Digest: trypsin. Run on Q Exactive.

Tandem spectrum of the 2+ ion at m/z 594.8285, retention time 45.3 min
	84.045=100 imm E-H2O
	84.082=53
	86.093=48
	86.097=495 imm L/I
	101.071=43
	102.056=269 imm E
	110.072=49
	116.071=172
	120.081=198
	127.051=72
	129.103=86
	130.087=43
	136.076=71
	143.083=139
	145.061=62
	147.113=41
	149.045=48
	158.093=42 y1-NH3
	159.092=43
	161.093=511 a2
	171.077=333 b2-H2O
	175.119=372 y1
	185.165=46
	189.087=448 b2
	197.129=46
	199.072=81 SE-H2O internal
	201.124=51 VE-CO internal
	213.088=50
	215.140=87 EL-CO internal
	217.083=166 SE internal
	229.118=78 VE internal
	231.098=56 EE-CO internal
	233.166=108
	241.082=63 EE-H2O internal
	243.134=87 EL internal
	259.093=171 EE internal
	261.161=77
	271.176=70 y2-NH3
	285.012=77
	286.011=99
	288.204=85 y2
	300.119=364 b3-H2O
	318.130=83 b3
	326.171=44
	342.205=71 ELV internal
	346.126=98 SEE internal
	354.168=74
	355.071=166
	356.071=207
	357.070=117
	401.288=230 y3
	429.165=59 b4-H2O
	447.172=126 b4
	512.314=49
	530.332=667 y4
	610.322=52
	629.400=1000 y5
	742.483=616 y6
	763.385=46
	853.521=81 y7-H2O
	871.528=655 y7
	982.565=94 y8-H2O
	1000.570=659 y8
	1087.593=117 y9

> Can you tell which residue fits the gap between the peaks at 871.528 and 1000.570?
The distance between the peaks is 129.042, which fits the residue mass of glutamate (E), 129.043.

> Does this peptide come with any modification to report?
None.

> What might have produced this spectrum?
TSEELVEIIR (almost certain, 99%)

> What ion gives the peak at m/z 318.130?
The ion b3 gives the peak at m/z 318.130; it corresponds to the first 3 residues (TSE), charge 1+.

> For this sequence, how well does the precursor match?
The calculated m/z equals 594.8272; accordingly, the error equals +2.3 ppm.

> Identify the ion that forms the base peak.
The m/z 629.400 peak is y5, meaning the last 5 residues (VEIIR), charge 1+.

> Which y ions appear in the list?
y1, y2, y3, y4, y5, y6, y7, y8 and y9.